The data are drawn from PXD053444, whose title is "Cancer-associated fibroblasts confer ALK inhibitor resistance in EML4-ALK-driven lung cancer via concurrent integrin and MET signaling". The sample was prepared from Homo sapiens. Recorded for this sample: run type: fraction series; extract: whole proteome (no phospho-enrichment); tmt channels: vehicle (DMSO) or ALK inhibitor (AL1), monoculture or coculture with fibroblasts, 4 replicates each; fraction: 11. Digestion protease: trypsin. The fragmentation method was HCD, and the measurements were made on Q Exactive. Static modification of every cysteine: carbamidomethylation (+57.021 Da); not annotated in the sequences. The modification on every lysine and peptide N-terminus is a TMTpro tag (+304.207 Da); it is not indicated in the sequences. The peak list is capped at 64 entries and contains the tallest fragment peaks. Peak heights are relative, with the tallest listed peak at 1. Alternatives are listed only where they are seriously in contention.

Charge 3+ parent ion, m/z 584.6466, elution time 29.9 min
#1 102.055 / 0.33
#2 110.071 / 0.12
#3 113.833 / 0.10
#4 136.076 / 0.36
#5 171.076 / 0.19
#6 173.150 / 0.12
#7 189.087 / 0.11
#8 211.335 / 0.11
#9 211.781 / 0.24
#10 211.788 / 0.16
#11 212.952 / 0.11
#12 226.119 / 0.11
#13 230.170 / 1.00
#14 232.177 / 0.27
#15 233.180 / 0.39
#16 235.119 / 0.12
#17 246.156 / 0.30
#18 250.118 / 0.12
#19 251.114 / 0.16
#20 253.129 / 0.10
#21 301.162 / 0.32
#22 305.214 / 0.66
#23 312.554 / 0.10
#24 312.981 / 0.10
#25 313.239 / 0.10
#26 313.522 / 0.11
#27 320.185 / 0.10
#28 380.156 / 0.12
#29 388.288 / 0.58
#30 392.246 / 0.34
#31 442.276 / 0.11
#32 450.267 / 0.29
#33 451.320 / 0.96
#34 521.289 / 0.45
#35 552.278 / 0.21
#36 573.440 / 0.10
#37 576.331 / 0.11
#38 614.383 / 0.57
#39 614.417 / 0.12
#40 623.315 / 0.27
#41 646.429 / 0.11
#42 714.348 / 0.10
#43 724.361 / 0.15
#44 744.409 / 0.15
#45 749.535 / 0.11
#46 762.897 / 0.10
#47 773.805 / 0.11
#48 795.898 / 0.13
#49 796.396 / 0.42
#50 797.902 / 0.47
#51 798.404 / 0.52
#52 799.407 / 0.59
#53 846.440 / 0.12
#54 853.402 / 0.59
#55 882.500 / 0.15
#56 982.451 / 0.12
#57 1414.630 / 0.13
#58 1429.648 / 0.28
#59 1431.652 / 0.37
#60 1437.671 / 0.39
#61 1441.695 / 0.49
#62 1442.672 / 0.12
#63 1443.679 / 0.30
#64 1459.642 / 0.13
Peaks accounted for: 451.320 [y1]; 614.383 [y2]; 450.267 [y4++]; 392.246 [b1]; 552.278 [b2]; 623.315 [b3]; 724.361 [b4]; 853.402 [b5]; 982.451 [b6]; 882.500 [y4-NH3]; 102.055 [immonium E]; 136.076 [immonium Y]; 305.214 [tag ion]
Peptide matches:
#1 SCATEERYK: 0.99
Modified residues: only the fixed ones
Molecular formula: C62[13C]14H124N16[15N]4O24S
Monoisotopic mass: 1750.9169 Da
Share of listed intensity explained: 30%
Backbone bonds with an ion: 8 of 8
Protein: NPC intracellular cholesterol transporter 1 (NPC1, O15118)
Measured neutral mass: 1750.918 Da